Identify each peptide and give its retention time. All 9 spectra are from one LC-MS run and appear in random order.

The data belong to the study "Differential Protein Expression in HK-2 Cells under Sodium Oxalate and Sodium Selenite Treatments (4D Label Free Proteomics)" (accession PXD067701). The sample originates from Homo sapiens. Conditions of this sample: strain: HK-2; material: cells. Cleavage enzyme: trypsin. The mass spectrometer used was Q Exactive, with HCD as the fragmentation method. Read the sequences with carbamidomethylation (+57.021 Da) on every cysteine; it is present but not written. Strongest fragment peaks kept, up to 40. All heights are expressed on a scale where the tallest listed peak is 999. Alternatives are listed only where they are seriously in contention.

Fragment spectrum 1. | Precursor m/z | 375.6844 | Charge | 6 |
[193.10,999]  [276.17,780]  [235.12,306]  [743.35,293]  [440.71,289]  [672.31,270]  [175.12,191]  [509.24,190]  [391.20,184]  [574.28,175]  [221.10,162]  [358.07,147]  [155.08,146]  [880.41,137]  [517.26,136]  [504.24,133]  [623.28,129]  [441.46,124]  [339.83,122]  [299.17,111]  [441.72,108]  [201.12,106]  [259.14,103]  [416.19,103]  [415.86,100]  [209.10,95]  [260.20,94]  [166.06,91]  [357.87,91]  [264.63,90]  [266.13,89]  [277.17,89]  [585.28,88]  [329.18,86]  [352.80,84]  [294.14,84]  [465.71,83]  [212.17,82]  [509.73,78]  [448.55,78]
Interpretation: GYLGPPHQGPPMHHASGHDTR - 0.99
Peak labels: [(175.12, "y1"), (276.17, "y2"), (264.63, "y4(2+)"), (585.28, "y5"), (672.31, "y6"), (743.35, "y7"), (880.41, "y8"), (440.71, "y8(2+)"), (294.14, "y8(3+)"), (509.24, "y9(2+)"), (339.83, "y9(3+)"), (623.28, "y11(2+)"), (415.86, "y11(3+)"), (221.10, "b2"), (391.20, "b4"), (193.10, "a2"), (155.08, "int(GP)"), (209.10, "int(HA)"), (266.13, "int(HQ)"), (416.19, "y11(3+) isotope")]
Elution time: 15.3 minutes

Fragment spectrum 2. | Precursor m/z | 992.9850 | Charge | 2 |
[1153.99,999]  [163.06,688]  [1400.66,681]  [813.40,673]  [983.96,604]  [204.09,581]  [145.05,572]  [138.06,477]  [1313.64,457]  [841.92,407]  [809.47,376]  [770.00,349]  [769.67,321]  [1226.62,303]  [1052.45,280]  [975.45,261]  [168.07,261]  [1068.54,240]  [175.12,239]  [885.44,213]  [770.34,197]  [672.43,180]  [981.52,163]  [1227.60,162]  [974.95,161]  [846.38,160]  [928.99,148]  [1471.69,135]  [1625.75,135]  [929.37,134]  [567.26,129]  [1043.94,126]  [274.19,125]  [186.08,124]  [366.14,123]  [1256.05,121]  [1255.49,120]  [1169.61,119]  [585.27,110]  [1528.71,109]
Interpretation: QSSGPGASSGTSGDHGELVVR - 0.99
Peak labels: [(175.12, "y1"), (274.19, "y2"), (809.47, "y7"), (981.52, "y9"), (1068.54, "y10"), (1169.61, "y11"), (1226.62, "y12"), (1313.64, "y13"), (1400.66, "y14"), (1471.69, "y15"), (1528.71, "y16"), (813.40, "y17(2+)"), (841.92, "y18(2+)"), (885.44, "y19(2+)"), (585.27, "b7"), (567.26, "b7-18"), (983.96, "parent-18(2+)")]
Elution time: 18.2 minutes

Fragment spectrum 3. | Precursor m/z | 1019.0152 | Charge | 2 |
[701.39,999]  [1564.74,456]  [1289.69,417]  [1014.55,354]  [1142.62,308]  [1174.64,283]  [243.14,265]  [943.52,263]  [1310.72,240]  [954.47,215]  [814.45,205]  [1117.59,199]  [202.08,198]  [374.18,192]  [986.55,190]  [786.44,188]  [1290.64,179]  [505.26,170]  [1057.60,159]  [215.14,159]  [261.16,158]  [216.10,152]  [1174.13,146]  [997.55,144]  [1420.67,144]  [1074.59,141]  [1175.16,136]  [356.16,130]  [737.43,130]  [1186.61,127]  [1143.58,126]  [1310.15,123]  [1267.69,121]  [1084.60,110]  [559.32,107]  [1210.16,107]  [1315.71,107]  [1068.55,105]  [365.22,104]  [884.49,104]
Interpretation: EIMVGSMFQAEIPVGICR - 0.99
Peak labels: [(505.26, "y4"), (701.39, "y6"), (943.52, "y8"), (1014.55, "y9"), (1142.62, "y10"), (1289.69, "y11"), (243.14, "b2"), (374.18, "b3"), (356.16, "b3-18"), (215.14, "a2")]
Elution time: 131.2 minutes

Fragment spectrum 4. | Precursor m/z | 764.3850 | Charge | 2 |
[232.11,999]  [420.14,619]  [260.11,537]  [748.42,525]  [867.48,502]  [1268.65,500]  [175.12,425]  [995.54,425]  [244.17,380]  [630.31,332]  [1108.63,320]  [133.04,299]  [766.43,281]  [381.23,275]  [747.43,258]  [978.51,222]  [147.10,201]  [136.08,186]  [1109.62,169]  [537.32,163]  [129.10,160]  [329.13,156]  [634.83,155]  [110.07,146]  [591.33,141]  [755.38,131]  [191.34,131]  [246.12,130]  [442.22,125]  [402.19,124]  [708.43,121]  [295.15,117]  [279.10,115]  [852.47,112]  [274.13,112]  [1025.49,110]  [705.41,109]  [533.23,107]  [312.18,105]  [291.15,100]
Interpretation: CVCLQTTQGVHPK - 0.99
Peak labels: [(244.17, "y2"), (381.23, "y3"), (537.32, "y5"), (766.43, "y7"), (867.48, "y8"), (995.54, "y9"), (1108.63, "y10"), (1268.65, "y11"), (634.83, "y11(2+)"), (260.11, "b2"), (420.14, "b3"), (533.23, "b4"), (129.10, "y1-18"), (748.42, "y7-18"), (978.51, "y9-17"), (133.04, "a1"), (232.11, "a2"), (755.38, "parent-18(2+)"), (274.13, "int(CL)"), (110.07, "immonium H")]
Elution time: 18.1 minutes

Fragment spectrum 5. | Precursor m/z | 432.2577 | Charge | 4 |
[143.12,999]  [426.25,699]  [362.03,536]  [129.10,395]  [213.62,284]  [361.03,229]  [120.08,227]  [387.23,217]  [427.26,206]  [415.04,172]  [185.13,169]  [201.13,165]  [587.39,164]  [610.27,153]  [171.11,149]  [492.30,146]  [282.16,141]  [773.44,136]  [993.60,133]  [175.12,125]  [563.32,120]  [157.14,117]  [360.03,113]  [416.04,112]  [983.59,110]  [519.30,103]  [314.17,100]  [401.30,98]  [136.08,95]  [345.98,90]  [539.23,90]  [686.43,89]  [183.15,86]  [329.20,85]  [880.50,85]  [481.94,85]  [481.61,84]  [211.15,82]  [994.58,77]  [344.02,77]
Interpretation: GILAEMKPLPLHPPGR - 0.99
Peak labels: [(175.12, "y1"), (329.20, "y3"), (426.25, "y4"), (282.16, "y5(2+)"), (387.23, "y7(2+)"), (983.59, "y9"), (492.30, "y9(2+)"), (481.61, "y13(3+)"), (519.30, "y14(3+)"), (171.11, "b2"), (143.12, "a2"), (157.14, "int(LA-28)"), (183.15, "int(PL-28)"), (185.13, "int(LA)"), (211.15, "int(PL)"), (314.17, "int(LAE)"), (427.26, "int(ILAE)"), (481.94, "y13(3+) isotope")]
Elution time: 62.0 minutes

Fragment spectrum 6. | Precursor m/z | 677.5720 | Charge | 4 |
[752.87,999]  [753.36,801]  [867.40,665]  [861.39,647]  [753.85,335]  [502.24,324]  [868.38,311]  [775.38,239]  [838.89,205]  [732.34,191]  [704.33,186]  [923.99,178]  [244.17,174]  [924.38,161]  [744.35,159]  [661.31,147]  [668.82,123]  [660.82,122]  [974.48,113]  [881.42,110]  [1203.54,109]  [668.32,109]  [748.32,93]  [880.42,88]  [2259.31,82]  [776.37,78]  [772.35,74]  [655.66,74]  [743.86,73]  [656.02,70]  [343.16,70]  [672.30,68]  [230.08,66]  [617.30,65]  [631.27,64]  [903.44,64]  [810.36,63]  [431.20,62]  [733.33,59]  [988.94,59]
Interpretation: LKGDCSAELGGDPSSNSEKPHCHPK - 0.99
Peak labels: [(244.17, "y2"), (775.38, "y6"), (617.30, "y10(2+)"), (660.82, "y11(2+)"), (704.33, "y12(2+)"), (752.87, "y13(2+)"), (502.24, "y13(3+)"), (838.89, "y15(2+)"), (867.40, "y16(2+)"), (661.31, "b6"), (732.34, "b7"), (861.39, "b8"), (431.20, "b8(2+)"), (974.48, "b9"), (1203.54, "b12"), (743.86, "y13-18(2+)"), (744.35, "y13-17(2+)"), (230.08, "int(GGD)")]
Elution time: 13.7 minutes

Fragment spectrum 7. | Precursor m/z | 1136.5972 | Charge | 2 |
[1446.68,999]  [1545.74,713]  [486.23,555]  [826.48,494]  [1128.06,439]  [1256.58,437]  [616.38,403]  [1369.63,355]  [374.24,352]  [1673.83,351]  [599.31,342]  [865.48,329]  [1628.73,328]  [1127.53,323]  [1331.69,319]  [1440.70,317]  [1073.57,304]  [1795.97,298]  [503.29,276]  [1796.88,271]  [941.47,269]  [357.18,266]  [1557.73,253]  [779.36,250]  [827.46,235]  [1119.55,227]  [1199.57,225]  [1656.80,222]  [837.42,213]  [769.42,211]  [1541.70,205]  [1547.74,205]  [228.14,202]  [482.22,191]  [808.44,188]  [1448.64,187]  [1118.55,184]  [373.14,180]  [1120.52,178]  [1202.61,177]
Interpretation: LNEELKVDEETQEVLENLK - 0.99
Peak labels: [(374.24, "y3"), (503.29, "y4"), (1073.57, "y9"), (1202.61, "y10"), (1331.69, "y11"), (1446.68, "y12"), (1545.74, "y13"), (1673.83, "y14"), (837.42, "y14(2+)"), (228.14, "b2"), (357.18, "b3"), (486.23, "b4"), (599.31, "b5"), (826.48, "b7"), (1199.57, "b10"), (1557.73, "b13"), (779.36, "b13(2+)"), (1656.80, "b14"), (827.46, "y7-17"), (808.44, "b7-18"), (1128.06, "parent-17(2+)"), (373.14, "int(NEE)")]
Elution time: 87.1 minutes

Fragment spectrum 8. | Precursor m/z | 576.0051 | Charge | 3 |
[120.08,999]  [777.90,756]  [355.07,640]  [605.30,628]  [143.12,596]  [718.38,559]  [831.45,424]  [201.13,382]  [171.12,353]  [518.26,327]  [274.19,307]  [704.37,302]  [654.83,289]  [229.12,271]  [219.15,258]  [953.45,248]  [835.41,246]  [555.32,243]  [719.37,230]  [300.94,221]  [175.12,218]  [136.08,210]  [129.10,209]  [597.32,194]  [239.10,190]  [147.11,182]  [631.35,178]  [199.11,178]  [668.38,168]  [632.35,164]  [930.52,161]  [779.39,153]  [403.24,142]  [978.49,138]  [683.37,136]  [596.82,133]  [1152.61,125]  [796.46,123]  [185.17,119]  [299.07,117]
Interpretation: VEAAIALQVLISNQEK - 0.99
Peak labels: [(147.11, "y1"), (518.26, "y4"), (605.30, "y5"), (718.38, "y6"), (831.45, "y7"), (930.52, "y8"), (229.12, "b2"), (555.32, "b6"), (796.46, "b8"), (129.10, "y1-18"), (201.13, "a2")]
Elution time: 112.2 minutes

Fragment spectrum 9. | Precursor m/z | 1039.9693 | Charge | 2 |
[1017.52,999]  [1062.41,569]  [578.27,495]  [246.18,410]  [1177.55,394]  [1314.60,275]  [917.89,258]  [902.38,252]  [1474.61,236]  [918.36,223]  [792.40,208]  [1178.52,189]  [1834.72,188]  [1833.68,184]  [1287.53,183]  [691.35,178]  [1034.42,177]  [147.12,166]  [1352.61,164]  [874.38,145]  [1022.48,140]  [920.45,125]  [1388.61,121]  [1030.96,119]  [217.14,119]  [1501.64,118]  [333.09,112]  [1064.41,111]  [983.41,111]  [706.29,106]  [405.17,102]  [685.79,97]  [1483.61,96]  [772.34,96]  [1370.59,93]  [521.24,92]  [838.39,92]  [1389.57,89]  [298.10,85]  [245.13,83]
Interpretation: LMCSLCHCPGATIGCDVK - 0.99
Peak labels: [(147.12, "y1"), (246.18, "y2"), (521.24, "y4"), (578.27, "y5"), (691.35, "y6"), (792.40, "y7"), (920.45, "y9"), (1017.52, "y10"), (1177.55, "y11"), (1314.60, "y12"), (1474.61, "y13"), (917.89, "y16(2+)"), (983.41, "y17(2+)"), (245.13, "b2"), (405.17, "b3"), (902.38, "b7"), (1062.41, "b8"), (1287.53, "b11"), (1501.64, "b13"), (685.79, "b12-18(2+)"), (1483.61, "b13-18"), (217.14, "a2"), (874.38, "a7"), (1034.42, "a8"), (1030.96, "parent-18(2+)"), (298.10, "int(CH)"), (333.09, "int(GCD)")]
Elution time: 26.3 minutes